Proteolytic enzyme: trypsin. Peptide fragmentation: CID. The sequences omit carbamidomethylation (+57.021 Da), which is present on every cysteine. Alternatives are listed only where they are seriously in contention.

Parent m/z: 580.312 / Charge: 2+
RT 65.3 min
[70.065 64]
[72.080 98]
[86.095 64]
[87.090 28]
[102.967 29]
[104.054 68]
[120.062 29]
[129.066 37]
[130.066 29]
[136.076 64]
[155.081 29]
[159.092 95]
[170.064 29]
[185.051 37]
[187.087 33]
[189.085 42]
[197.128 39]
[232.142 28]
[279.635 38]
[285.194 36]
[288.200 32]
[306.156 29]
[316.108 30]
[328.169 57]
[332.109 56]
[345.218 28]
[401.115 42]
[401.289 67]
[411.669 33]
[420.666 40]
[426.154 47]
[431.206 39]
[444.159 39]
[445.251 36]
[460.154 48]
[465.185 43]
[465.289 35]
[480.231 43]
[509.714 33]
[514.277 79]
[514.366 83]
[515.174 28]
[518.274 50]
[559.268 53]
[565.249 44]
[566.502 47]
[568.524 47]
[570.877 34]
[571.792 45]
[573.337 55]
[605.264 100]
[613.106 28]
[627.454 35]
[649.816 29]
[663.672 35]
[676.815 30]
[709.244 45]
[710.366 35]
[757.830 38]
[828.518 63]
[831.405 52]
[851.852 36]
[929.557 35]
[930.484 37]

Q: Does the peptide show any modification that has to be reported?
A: The answer is no.

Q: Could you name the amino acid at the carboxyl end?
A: R, that is, arginine.

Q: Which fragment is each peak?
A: 288.200 -> y2 +LR, 401.289 -> y3 +I, 514.366 -> y4 +L, 627.454 -> y5 +I, 828.518 -> y7 +SN, 929.557 -> y8 +T, 465.289 -> y8^2, 332.109 -> b3 +DDT, 515.174 -> b5-H2O, 571.792 -> precursor-NH3^2, 86.095 -> L/I immonium

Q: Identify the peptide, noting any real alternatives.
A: DDTSNILILR (strong)

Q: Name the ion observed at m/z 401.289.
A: m/z 401.289 is y3: the last 3 residues (ILR), charge 1+.

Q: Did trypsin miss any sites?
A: None.